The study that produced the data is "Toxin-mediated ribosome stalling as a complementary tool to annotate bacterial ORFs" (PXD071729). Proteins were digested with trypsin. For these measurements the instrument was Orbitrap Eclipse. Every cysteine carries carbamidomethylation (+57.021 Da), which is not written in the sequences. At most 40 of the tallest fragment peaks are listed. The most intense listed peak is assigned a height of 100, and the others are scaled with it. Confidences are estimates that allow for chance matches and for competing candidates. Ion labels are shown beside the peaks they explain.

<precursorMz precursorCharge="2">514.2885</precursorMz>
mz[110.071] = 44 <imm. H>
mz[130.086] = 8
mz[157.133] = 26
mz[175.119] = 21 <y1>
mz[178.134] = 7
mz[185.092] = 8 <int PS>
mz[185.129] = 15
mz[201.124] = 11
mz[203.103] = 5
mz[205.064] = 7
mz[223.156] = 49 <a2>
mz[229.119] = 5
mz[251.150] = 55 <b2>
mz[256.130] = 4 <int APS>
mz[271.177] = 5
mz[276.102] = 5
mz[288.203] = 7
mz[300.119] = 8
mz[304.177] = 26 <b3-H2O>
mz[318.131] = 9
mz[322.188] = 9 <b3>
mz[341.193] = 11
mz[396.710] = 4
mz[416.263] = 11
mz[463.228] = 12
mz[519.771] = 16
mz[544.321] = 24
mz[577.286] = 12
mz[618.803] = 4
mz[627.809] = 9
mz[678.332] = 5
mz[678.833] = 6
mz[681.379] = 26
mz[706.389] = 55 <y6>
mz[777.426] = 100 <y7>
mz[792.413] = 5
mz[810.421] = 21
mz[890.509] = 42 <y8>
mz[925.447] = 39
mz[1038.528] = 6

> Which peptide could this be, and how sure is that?
HLAPSALYR (0.98)
Further peaks fit a co-eluting peptide: LATTDIDEHQQLR/3 at m/z 513.93, with b2 185.129, y2 288.203, y3 416.263, y4 544.321, y5 681.379, y6 810.421, y7 925.447, y8 1038.528